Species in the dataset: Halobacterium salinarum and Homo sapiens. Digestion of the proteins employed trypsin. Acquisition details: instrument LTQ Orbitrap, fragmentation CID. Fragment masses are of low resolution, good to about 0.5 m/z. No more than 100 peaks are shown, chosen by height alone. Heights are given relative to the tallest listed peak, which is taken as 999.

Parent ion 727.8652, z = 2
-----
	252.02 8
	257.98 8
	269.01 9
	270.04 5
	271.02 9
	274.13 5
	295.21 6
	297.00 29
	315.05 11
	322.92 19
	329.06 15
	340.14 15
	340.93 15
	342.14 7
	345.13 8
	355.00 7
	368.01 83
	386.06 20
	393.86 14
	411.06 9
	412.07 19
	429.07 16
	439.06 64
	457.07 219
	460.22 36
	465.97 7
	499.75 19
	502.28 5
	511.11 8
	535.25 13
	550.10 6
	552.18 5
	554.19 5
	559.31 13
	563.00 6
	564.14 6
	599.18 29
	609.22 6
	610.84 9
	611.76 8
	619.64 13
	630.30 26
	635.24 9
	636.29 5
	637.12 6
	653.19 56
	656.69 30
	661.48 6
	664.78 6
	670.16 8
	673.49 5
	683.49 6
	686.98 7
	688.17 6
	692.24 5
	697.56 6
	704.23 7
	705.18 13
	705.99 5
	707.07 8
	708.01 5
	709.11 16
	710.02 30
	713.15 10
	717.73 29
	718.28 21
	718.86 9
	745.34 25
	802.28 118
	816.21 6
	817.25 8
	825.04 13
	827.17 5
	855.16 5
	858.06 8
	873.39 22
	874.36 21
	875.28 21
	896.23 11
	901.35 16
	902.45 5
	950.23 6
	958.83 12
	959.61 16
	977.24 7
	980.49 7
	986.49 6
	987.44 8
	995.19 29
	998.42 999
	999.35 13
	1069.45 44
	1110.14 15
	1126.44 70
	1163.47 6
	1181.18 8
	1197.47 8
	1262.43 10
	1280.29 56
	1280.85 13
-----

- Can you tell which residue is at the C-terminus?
  Arginine, i.e. R.

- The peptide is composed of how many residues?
  Residue count: 16.

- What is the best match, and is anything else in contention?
  AADAGAPVGDAVDAVR
ID confidence: high

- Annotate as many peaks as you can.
    368.01 b5-H2O
  386.06 b5
  439.06 b6-H2O
  457.07 b6
  460.22 y4
  599.18 y13++
  630.30 y6
  653.19 b8
  656.69 y14++
  745.34 y7
  802.28 y8
  998.42 y10
  999.35 y10 isotope
  1069.45 y11
  1126.44 y12

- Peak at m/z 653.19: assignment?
  The identity of the m/z 653.19 peak is b8: the first 8 residues (AADAGAPV), charge 1+.